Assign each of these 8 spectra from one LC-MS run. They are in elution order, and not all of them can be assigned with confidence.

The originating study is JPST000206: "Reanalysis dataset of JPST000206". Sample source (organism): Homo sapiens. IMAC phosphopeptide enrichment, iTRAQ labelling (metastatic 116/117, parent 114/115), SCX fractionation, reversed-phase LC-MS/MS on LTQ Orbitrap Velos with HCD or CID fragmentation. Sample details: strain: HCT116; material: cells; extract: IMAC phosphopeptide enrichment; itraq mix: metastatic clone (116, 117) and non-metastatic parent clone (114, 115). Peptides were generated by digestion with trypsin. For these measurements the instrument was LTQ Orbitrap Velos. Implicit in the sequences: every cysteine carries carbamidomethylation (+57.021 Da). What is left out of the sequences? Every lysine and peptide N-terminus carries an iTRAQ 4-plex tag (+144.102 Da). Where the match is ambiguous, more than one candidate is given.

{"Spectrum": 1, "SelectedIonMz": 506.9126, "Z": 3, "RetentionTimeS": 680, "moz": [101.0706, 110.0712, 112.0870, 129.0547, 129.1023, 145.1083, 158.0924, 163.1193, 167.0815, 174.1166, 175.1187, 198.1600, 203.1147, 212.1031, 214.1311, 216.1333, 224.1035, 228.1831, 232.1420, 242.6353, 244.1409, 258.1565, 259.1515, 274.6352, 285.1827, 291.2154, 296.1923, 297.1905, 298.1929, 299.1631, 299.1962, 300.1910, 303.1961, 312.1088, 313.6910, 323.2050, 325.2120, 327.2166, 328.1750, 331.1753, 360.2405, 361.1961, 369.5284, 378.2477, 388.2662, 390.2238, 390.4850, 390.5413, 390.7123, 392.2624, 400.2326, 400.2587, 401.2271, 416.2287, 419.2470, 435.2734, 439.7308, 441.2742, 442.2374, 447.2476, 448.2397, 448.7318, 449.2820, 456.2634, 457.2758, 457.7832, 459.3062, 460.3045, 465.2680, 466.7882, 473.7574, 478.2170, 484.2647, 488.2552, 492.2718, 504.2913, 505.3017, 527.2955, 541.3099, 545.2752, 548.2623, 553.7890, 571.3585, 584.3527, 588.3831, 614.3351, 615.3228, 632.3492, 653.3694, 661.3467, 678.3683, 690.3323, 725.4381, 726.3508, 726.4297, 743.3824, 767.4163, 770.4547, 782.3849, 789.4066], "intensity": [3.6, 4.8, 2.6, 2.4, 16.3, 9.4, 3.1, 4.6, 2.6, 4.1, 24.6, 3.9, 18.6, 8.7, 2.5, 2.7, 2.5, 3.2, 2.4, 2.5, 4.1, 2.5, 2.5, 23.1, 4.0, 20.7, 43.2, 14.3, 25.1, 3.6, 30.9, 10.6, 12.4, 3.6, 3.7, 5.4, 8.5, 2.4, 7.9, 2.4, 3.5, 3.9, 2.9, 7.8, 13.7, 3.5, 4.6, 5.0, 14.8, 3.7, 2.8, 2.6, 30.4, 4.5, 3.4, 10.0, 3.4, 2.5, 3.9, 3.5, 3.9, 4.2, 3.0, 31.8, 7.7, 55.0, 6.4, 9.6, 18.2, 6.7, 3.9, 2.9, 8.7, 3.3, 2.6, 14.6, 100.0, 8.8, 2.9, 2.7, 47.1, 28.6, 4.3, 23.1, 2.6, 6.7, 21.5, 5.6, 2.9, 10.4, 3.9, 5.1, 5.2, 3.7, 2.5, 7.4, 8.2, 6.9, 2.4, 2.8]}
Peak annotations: 101.0706 [imm Q], 145.1083 [whole tag], 291.2154 [y1], 360.2405 [y2-H2O], 378.2477 [y2], 401.2271 [b3], 435.2734 [y3], 484.2647 [b4-CH4SO], 504.2913 [y4-H3PO4], 548.2623 [b4], 632.3492 [y5-H3PO4], 661.3467 [b5], 789.4066 [b6]
Candidate: AANM(+15.99)LQQS(+79.97)GSK (very strong)
Formula: C53[13C]6H104N17[15N]2O23PS | Measured neutral mass: 1517.716 Da

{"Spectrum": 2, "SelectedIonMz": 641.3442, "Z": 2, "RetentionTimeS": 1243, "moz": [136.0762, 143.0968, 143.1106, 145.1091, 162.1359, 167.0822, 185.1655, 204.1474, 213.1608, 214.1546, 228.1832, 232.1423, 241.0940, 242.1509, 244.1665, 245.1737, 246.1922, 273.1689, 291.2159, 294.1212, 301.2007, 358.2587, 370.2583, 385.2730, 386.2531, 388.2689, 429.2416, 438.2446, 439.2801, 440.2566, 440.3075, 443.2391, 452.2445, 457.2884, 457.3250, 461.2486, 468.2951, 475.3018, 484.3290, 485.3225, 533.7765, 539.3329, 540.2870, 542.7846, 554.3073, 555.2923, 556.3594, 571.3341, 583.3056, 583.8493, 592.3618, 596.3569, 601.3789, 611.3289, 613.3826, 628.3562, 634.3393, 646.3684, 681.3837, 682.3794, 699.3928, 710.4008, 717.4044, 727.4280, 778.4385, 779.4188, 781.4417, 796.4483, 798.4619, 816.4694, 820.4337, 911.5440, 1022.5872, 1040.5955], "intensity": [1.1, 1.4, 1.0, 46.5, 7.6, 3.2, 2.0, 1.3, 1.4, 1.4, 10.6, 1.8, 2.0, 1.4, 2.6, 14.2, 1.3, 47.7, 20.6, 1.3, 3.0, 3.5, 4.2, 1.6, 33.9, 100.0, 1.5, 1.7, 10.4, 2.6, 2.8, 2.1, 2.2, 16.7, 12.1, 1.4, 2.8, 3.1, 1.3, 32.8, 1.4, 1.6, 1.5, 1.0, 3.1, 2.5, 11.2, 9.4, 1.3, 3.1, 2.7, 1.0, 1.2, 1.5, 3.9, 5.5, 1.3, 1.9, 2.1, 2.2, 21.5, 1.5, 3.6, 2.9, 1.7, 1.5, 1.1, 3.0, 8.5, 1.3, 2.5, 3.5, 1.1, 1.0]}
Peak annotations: 145.1091 [whole tag], 185.1655 [int(LV-CO)], 213.1608 [int(LV)], 245.1737 [a1], 273.1689 [b1], 291.2159 [y1], 358.2587 [a2], 370.2583 [y2-H2O], 386.2531 [b2], 388.2689 [y2], 457.2884 [y3-H3PO4], 457.3250 [a3], 468.2951 [b3-NH3], 485.3225 [b3], 539.3329 [b4-NH3], 556.3594 [b4], 571.3341 [y4-H3PO4], 592.3618 [prec-H3PO4^2+], 596.3569 [b5-NH3], 613.3826 [b5], 628.3562 [y5-H3PO4], 699.3928 [y6-H3PO4], 710.4008 [b6-NH3], 727.4280 [b6], 796.4483 [b7-H3PO4], 798.4619 [y7-H3PO4], 911.5440 [y8-H3PO4]
Candidate: QLVAGNS(+79.97)PK (very strong)
Formula: C47[13C]6H93N14[15N]2O18P | Measured neutral mass: 1280.674 Da

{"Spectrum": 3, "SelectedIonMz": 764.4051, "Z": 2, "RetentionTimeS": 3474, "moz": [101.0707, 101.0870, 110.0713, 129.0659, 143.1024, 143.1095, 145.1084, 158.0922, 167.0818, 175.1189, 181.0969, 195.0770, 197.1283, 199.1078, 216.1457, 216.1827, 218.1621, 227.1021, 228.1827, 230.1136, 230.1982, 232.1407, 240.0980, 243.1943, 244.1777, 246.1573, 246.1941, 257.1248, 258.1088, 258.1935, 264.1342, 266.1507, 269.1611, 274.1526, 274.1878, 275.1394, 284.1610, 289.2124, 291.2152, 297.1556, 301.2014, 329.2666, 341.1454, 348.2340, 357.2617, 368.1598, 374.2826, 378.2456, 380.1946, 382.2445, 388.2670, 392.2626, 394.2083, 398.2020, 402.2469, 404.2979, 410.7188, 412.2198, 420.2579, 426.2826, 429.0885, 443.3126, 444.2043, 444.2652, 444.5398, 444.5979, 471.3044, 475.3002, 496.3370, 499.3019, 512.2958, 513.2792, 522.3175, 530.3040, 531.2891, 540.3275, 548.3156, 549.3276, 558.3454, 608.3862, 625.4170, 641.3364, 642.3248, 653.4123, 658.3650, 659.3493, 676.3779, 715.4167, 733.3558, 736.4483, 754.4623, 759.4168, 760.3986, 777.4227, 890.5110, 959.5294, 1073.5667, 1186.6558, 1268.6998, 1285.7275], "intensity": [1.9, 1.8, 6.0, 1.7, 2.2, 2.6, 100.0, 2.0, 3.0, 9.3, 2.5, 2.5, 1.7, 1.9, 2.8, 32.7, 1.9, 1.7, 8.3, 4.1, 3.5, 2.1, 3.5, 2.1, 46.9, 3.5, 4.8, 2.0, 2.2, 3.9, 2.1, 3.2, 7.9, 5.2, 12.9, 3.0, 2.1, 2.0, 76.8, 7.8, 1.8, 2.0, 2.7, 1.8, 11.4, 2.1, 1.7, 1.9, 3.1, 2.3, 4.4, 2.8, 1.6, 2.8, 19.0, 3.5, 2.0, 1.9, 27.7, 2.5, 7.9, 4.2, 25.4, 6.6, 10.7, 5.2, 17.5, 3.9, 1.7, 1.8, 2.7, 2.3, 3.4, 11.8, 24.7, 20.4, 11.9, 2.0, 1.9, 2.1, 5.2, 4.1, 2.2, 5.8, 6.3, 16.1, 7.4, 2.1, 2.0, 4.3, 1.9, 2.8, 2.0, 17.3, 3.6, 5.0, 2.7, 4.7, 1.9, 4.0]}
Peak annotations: 101.0707 [imm Q], 145.1084 [whole tag], 216.1827 [a1], 230.1136 [int(TQ)], 240.0980 [int(QE-H2O)], 244.1777 [b1], 257.1248 [int(QQ)], 258.1088 [int(QE)], 274.1878 [y1-NH3], 291.2152 [y1], 329.2666 [a2], 357.2617 [b2], 402.2469 [y2-H2O], 420.2579 [y2], 443.3126 [a3], 471.3044 [b3], 530.3040 [y3-H2O], 531.2891 [y3-NH3], 540.3275 [b4-H3PO4], 548.3156 [y3], 653.4123 [b5-H3PO4], 658.3650 [y4-H2O], 659.3493 [y4-NH3], 676.3779 [y4], 715.4167 [prec-H3PO4^2+], 754.4623 [b6-H3PO4], 759.4168 [y5-H2O], 760.3986 [y5-NH3], 777.4227 [y5], 890.5110 [y6], 959.5294 [y7-H3PO4], 1073.5667 [y8-H3PO4], 1186.6558 [y9-H3PO4]
Candidate: VLNS(+79.97)LTQQEK (very strong)
Formula: C57[13C]6H111N16[15N]2O23P | Measured neutral mass: 1526.796 Da

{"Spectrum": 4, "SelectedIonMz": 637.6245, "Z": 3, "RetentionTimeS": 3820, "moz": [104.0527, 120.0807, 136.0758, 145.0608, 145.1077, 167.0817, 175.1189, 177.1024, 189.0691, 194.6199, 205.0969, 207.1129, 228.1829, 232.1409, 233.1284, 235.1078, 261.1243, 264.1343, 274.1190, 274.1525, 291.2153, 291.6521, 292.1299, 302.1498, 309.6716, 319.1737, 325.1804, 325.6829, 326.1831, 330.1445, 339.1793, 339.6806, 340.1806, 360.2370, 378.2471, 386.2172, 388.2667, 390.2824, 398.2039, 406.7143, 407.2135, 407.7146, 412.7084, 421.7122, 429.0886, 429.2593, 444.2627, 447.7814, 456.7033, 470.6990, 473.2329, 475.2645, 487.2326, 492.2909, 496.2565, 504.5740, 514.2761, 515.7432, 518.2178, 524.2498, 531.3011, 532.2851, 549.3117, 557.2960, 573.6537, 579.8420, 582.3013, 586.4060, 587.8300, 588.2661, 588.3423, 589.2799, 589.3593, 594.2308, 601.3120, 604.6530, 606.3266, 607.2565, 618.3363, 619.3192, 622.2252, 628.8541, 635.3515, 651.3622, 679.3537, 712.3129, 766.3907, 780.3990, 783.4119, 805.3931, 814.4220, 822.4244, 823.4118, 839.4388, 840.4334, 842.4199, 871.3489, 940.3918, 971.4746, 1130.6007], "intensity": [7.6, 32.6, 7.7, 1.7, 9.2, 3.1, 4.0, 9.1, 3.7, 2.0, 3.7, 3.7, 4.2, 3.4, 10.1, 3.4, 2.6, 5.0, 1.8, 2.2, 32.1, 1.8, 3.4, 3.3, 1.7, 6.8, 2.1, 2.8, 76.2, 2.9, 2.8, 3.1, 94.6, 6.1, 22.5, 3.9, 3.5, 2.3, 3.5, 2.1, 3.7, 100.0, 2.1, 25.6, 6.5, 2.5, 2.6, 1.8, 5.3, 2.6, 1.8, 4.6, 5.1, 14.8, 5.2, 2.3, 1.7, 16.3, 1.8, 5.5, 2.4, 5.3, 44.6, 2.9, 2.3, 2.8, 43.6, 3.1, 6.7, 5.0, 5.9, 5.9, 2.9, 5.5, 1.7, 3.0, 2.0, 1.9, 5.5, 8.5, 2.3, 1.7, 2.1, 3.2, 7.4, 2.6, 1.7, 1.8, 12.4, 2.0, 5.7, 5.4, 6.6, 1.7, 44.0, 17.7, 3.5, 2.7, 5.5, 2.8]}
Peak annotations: 104.0527 [imm M], 120.0807 [imm F], 136.0758 [imm Y], 145.1077 [whole tag], 232.1409 [b1], 274.1190 [int(GFS-H2O)], 291.2153 [y1], 292.1299 [int(GFS)], 309.6716 [y5-H2O^2+], 319.1737 [b2], 360.2370 [y2-H2O], 378.2471 [y2], 475.2645 [y3-NH3], 492.2909 [y3], 531.3011 [y4-H2O], 532.2851 [y4-NH3], 549.3117 [y4], 582.3013 [b5-H3PO4], 618.3363 [y5-H2O], 619.3192 [y5-NH3], 622.2252 [int(PPS(+79.97)PY)], 679.3537 [b6-H3PO4], 766.3907 [y6-NH3], 783.4119 [y6], 822.4244 [y7-H2O], 823.4118 [y7-NH3], 840.4334 [y7], 842.4199 [b7-H3PO4], 940.3918 [b7], 971.4746 [y8]
Candidate: SSPPS(+79.97)PYMGFSGNSK (very strong)
Formula: C75[13C]6H124N19[15N]2O28PS | Measured neutral mass: 1909.852 Da

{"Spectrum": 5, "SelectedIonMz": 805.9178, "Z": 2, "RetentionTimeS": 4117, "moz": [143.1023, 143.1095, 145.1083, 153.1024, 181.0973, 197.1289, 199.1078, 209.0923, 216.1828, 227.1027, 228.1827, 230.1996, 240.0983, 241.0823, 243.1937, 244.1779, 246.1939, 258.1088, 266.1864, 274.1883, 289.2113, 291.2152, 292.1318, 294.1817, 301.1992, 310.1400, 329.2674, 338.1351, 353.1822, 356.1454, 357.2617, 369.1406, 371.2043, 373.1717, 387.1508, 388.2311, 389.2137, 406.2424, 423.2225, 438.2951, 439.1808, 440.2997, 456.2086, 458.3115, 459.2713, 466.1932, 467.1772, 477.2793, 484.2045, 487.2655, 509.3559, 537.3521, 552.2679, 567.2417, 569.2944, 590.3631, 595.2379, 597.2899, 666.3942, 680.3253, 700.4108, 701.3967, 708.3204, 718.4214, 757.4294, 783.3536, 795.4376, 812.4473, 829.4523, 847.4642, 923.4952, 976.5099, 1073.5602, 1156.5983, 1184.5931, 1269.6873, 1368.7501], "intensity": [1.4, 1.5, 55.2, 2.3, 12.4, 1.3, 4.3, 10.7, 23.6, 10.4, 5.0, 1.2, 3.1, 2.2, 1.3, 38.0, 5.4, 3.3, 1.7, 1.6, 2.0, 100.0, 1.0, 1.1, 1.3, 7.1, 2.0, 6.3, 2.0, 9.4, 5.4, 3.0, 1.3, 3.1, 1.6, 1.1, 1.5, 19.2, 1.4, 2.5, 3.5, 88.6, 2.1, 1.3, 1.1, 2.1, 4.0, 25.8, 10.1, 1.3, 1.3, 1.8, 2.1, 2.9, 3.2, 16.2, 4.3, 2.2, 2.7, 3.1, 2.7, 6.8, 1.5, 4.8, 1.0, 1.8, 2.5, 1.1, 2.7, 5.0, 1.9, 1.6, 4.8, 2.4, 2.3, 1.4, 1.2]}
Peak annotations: 145.1083 [whole tag], 199.1078 [int(PE-CO)], 209.0923 [int(PE-H2O)], 216.1828 [a1], 227.1027 [int(PE)], 240.0983 [int(EQ-H2O)], 244.1779 [b1], 258.1088 [int(EQ)], 274.1883 [y1-NH3], 291.2152 [y1], 329.2674 [a2], 338.1351 [int(PEE-H2O)], 356.1454 [int(PEE)], 357.2617 [b2], 369.1406 [int(EEQ-H2O)], 387.1508 [int(EEQ)], 388.2311 [y2-H2O], 389.2137 [y2-NH3], 406.2424 [y2], 440.2997 [b3-H3PO4], 459.2713 [y3-H2O], 477.2793 [y3], 484.2045 [int(PEEQ)], 537.3521 [b4-H3PO4], 590.3631 [y4], 597.2899 [int(PEEQL)], 666.3942 [b5-H3PO4], 700.4108 [y5-H2O], 701.3967 [y5-NH3], 718.4214 [y5], 795.4376 [b6-H3PO4], 829.4523 [y6-H2O], 847.4642 [y6], 923.4952 [b7-H3PO4], 976.5099 [y7], 1073.5602 [y8], 1156.5983 [y9-H3PO4], 1269.6873 [y10-H3PO4]
Candidate: VLT(+79.97)PEEQLADK (very strong)
Formula: C62[13C]6H116N15[15N]2O25P | Measured neutral mass: 1609.821 Da

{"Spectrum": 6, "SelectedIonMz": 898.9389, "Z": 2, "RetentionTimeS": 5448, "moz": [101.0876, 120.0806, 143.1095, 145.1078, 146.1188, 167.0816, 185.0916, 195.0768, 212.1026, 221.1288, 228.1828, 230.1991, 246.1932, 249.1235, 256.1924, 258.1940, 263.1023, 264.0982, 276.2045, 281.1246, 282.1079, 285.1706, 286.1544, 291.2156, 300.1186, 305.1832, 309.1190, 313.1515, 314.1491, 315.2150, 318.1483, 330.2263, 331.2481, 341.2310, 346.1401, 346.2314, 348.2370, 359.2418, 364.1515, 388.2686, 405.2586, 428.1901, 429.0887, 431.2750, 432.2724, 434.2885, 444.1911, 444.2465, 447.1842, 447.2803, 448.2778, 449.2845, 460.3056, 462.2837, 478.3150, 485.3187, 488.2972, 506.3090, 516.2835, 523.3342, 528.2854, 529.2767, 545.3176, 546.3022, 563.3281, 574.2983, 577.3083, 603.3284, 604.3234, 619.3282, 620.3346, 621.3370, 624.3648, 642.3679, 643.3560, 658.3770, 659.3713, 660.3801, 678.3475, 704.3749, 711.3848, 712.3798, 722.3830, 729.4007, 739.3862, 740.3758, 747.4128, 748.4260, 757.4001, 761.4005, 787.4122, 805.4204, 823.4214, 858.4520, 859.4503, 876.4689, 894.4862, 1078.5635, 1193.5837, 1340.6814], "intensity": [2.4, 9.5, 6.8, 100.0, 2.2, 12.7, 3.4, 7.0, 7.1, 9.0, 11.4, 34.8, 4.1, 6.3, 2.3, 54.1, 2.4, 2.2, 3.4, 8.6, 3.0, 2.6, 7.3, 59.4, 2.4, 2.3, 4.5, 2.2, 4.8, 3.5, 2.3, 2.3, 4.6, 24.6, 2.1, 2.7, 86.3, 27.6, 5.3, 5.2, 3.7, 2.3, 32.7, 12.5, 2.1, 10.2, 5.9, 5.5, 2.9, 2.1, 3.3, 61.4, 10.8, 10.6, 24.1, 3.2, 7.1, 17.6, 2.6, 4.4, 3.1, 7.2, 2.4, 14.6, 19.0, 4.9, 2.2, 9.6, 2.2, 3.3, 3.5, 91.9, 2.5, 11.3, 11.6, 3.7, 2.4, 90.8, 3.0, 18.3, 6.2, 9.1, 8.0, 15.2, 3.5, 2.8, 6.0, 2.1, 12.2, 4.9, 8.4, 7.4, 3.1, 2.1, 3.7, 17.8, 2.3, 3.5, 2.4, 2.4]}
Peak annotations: 120.0806 [imm F], 145.1078 [whole tag], 212.1026 [int(PN)], 221.1288 [int(TF-CO)], 230.1991 [a1], 249.1235 [int(TF)], 258.1940 [b1], 263.1023 [int(FD)], 291.2156 [y1], 313.1515 [int(PNT)], 330.2263 [y2-H2O], 331.2481 [a2], 341.2310 [b2-H2O], 346.1401 [int(TFD-H2O)], 348.2370 [y2], 359.2418 [b2], 364.1515 [int(TFD)], 431.2750 [y3-H2O], 449.2845 [y3], 478.3150 [a3], 488.2972 [b3-H2O], 506.3090 [b3], 545.3176 [y4-H2O], 546.3022 [y4-NH3], 563.3281 [y4], 603.3284 [b4-H2O], 621.3370 [b4], 642.3679 [y5-H2O], 643.3560 [y5-NH3], 660.3801 [y5], 704.3749 [b5-H2O], 722.3830 [b5], 729.4007 [y6-H3PO4], 805.4204 [b6-H2O], 876.4689 [y7-H3PO4], 1078.5635 [y9-H3PO4], 1193.5837 [y10-H3PO4]
Candidate: LTFDTTFS(+79.97)PNTGK (weak); LTFDTT(+79.97)FSPNTGK (weak)
Same sequence; the site is what is uncertain.
Measured neutral mass: 1795.863 Da

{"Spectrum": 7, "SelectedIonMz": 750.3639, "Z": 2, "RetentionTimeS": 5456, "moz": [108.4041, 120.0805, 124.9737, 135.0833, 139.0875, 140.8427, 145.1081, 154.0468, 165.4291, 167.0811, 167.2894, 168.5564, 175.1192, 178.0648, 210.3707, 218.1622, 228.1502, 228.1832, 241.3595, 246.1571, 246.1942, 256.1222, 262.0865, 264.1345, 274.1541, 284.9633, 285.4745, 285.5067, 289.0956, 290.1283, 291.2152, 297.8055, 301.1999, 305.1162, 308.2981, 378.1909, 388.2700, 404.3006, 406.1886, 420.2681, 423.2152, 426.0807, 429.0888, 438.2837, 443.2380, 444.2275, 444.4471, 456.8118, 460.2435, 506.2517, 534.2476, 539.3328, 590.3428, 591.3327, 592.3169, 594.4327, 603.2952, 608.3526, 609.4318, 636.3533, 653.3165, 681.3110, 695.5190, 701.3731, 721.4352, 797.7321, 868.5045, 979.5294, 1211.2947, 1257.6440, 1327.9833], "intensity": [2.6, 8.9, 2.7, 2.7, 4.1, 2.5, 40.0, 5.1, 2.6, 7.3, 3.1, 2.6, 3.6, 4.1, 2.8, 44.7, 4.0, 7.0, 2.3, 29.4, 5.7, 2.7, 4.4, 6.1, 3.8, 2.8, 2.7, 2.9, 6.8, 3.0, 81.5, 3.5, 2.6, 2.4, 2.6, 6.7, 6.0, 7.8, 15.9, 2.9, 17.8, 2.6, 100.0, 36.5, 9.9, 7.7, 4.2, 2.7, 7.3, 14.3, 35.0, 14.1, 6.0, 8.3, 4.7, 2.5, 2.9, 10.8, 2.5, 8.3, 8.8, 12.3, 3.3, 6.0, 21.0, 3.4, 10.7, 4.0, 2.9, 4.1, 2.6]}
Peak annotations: 120.0805 [imm F], 145.1081 [whole tag], 218.1622 [a1], 246.1571 [b1], 289.0956 [int(CQ)], 291.2152 [y1], 378.1909 [a2], 406.1886 [b2], 438.2837 [y2], 506.2517 [a3], 534.2476 [b3], 539.3328 [y3], 608.3526 [y4-H3PO4], 653.3165 [a4], 681.3110 [b4], 701.3731 [prec-H3PO4^2+], 721.4352 [y5-H3PO4], 868.5045 [y6-H3PO4]
Candidate: TCQFLS(+79.97)TFK (very strong)
Formula: C59[13C]6H103N14[15N]2O20PS | Measured neutral mass: 1498.713 Da

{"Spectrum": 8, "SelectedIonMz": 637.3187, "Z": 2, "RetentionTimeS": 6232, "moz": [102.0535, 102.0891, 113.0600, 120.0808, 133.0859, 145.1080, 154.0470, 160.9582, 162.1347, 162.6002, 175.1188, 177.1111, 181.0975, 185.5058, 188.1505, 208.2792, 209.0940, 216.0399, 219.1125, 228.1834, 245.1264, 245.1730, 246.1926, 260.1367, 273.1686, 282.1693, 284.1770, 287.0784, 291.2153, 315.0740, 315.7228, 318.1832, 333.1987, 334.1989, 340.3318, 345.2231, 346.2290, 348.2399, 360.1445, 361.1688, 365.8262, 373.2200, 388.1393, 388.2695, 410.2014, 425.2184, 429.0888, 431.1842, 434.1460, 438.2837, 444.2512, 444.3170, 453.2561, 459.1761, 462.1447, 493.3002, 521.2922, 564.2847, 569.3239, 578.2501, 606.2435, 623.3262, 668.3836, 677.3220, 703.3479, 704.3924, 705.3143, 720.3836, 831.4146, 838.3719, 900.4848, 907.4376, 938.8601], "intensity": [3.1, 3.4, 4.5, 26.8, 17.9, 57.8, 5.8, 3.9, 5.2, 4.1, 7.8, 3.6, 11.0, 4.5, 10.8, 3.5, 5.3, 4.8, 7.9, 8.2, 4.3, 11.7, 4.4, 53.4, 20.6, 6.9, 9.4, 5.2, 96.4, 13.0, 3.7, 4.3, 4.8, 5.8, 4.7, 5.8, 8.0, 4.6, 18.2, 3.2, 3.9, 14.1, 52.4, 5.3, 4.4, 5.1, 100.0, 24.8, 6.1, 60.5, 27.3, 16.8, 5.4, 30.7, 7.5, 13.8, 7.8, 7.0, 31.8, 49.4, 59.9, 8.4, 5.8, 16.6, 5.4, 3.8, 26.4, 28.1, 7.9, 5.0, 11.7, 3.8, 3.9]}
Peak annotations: 120.0808 [imm F], 145.1080 [whole tag], 216.0399 [imm Y(ph)], 219.1125 [int(AF)], 291.2153 [y1], 318.1832 [int(AFV)], 360.1445 [a1], 388.1393 [b1], 431.1842 [a2], 438.2837 [y2], 459.1761 [b2], 569.3239 [y3], 578.2501 [a3], 606.2435 [b3], 677.3220 [a4], 705.3143 [b4]
Candidate: Y(+79.97)AFVMFK (very strong)
Formula: C54[13C]6H89N10[15N]2O14PS | Measured neutral mass: 1272.623 Da